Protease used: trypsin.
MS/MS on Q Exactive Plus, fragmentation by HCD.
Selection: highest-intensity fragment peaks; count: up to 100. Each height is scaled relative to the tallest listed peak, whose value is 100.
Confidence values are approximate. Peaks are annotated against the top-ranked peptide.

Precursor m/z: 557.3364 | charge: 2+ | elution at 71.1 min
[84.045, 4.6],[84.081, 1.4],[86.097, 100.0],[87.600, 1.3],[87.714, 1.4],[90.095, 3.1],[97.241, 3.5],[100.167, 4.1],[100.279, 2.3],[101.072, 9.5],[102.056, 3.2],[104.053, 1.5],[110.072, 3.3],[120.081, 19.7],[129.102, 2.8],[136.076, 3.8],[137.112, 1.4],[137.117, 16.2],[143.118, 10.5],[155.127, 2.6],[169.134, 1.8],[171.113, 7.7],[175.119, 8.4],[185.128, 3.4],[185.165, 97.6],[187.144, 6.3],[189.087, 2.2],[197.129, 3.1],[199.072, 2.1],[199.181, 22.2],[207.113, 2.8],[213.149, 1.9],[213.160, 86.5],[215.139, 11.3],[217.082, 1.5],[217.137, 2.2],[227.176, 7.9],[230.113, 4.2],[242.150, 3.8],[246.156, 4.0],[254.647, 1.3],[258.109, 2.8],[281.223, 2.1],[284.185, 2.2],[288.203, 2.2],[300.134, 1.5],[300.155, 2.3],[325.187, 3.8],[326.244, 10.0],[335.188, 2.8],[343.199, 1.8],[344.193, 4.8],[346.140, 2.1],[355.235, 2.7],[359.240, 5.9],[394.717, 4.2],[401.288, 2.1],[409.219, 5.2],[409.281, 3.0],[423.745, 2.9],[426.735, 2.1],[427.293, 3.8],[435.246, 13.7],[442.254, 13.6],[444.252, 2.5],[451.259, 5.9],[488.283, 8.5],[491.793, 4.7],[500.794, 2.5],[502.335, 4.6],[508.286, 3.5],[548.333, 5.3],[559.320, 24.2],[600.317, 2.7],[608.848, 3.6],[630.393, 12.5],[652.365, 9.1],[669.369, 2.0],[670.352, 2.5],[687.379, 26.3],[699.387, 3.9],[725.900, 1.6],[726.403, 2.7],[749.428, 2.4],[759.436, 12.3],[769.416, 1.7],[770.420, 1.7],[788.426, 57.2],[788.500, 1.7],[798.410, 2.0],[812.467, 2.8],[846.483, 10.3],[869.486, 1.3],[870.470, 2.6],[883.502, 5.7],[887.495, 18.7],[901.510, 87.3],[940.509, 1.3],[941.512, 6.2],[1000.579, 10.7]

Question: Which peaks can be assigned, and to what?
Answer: 175.12: y1 +R, 246.16: y2 +A, 359.24: y3 +L, 488.28: y4 +E, 559.32: y5 +A, 687.38: y6 +Q, 344.19: y6^2, 788.43: y7 +T, 394.72: y7^2, 901.51: y8 +L, 451.26: y8^2, 1000.58: y9 +V, 500.79: y9^2, 213.16: b2 +IV, 326.24: b3 +L, 427.29: b4 +T, 669.37: y6-H2O, 670.35: y6-NH3, 335.19: y6-H2O^2, 770.42: y7-H2O, 883.50: y8-H2O, 442.25: y8-H2O^2, 491.79: y9-H2O^2, 409.28: b4-H2O, 185.17: a2, 548.33: parent-H2O^2, 185.13: int LA, 187.14: int LT-CO, 197.13: int LT-H2O, 215.14: int LT, 230.11: int TQ, 325.19: int LTQ-H2O, 343.20: int LTQ, 84.05: imm(E-H2O), 86.10: imm(L/I), 101.07: imm(Q), 102.06: imm(E)

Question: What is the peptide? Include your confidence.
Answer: IVLTQAELAR
Assignment confidence: 99%
Could also be: none found
Probable co-eluting peptide: IIQEGATLLR (2+, m/z 557.34): 227.18: b2, 288.20: y2, 355.24: b3, 401.29: y3, 502.34: y4, 630.39: y6, 759.44: y7, 887.50: y8